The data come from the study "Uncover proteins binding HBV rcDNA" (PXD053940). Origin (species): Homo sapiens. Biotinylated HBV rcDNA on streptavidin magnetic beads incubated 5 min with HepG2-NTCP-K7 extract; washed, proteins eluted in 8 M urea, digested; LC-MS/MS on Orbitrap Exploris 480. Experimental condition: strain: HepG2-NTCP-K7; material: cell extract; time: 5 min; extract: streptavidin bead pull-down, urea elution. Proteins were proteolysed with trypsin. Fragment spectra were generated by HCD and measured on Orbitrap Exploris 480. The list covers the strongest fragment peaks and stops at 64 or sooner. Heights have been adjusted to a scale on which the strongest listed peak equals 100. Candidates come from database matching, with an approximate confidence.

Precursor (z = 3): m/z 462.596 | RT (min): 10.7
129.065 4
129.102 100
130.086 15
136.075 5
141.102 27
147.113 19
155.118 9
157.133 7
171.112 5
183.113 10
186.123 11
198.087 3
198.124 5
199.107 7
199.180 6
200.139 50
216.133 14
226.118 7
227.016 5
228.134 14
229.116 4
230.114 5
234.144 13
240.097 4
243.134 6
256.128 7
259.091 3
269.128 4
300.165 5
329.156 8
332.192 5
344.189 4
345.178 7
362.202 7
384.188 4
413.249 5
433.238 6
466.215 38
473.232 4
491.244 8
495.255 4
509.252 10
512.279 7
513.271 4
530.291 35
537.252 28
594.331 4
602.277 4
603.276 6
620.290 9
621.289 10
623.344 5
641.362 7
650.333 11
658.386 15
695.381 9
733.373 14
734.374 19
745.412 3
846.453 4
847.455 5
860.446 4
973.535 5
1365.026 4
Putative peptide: [Carbamidomethyl]-KNILDSKPTANK
Conf.: 65%
Other contenders: K[Carbamidomethyl]NILDSKPTANK (prob. 20%)
Localization is not certain.
Protein match: Coronin-1C (CORO1C, Q9ULV4)
Organism: Homo sapiens
What each peak is (top candidate): 147.113 -> y1+, 332.192 -> y3+, 433.238 -> y4+, 530.291 -> y5+, 658.386 -> y6+, 745.412 -> y7+, 860.446 -> y8+, 973.535 -> y9+, 186.123 -> b1+, 300.165 -> b2+, 413.249 -> b3+, 641.362 -> b5+, 129.102 -> y1-H2O+, 130.086 -> y1-NH3+, 512.279 -> y5-H2O+, 513.271 -> y5-NH3+, 198.124 -> b3-H2O++, 623.344 -> b5-H2O+, 384.188 -> internal PTAN